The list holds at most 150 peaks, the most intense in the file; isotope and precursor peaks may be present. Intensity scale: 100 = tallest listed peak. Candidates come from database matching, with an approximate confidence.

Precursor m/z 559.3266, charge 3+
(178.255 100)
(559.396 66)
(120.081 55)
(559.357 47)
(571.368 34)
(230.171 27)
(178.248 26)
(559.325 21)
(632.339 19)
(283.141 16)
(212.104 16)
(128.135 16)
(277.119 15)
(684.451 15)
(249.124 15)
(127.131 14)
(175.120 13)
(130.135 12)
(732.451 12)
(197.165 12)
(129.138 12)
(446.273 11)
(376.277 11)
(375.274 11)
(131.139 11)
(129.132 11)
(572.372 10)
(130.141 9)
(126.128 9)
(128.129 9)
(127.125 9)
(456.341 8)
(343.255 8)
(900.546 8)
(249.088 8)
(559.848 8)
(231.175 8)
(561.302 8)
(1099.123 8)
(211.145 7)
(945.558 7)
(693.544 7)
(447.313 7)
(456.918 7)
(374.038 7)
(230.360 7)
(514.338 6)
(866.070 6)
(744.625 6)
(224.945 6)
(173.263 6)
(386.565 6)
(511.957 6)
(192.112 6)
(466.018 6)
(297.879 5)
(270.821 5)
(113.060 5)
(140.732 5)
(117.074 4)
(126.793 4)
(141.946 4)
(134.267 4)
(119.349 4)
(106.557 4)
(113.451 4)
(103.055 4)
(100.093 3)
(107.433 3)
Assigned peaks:
175.12  y1 +R
446.27  y4 +SAL
561.30  y5 +D
632.34  y6 +A
343.26  b1 +[TMT6plex]-L
456.34  b2 +L
571.37  b3 +D
684.45  b4 +I
945.56  b6 +FN
559.33  parent^3+
120.08  imm. F
230.17  cleaved tag
126.13  reporter ion
127.13  reporter ion
127.13  reporter ion
128.13  reporter ion
128.14  reporter ion
129.13  reporter ion
129.14  reporter ion
130.14  reporter ion
130.14  reporter ion
131.14  reporter ion
231.18  cleaved tag isotope
572.37  b3 isotope
Possible sequences: {"[TMT6plex]-LLDIFNVADSALR": "99%"}
Modified residues: a TMT 6/10/11-plex tag on the N-terminus | Molecular formula: C73[13C]4H127N18[15N]O22 | Precursor error: +4.3 ppm | Species: Desulfitobacterium hafniense

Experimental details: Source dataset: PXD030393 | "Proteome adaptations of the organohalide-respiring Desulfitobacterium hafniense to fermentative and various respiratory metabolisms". The sample derives from Desulfitobacterium hafniense DCB-2. The sample: strain: DCB-2; material: cells; extract: OFF-Gel peptide fraction; fraction: 01. Digestion enzyme: trypsin. The instrument in this experiment was Orbitrap Fusion Lumos; ions were fragmented by HCD.